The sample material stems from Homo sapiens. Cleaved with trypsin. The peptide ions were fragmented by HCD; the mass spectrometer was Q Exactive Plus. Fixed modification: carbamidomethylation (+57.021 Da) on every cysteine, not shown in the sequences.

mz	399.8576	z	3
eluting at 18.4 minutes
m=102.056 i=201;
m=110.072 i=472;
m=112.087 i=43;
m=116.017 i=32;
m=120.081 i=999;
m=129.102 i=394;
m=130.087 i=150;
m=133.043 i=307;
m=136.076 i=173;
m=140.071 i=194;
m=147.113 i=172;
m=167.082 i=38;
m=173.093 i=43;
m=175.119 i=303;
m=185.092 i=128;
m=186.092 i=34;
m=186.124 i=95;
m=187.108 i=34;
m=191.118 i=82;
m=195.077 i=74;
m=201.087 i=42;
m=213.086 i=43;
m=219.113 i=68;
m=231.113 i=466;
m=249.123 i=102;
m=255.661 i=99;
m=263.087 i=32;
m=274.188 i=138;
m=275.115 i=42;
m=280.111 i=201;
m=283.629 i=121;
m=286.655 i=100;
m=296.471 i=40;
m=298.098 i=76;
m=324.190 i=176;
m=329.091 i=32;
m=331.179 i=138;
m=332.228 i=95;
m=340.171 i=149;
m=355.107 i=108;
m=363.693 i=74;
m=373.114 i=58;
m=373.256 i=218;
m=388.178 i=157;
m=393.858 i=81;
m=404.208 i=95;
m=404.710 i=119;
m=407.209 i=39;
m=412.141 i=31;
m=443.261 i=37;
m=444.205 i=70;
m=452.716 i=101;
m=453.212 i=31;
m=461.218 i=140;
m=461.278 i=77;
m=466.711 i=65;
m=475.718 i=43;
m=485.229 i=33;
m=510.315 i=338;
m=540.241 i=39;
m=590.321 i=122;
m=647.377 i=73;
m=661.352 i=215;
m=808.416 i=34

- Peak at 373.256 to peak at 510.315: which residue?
  They sit 137.059 apart, and that matches histidine (H) (residue mass 137.059).

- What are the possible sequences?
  {"EFNCHHVVR": "99%"}

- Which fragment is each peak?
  {"175.119": "y1", "274.188": "y2", "373.256": "y3", "510.315": "y4", "255.661": "y4(2+)", "647.377": "y5", "324.190": "y5(2+)", "404.208": "y6(2+)", "452.716": "y7-NH3(2+)", "102.056": "a1", "249.123": "a2", "393.858": "prec-H2O(3+)", "298.098": "int CH", "412.141": "int NCH", "110.072": "imm H", "112.087": "imm R-NH3", "120.081": "imm F", "133.043": "imm C(cam)"}

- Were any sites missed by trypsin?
  No, none.

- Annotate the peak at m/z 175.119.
  At m/z 175.119: y1, corresponding to the last residue (R), charge 1+.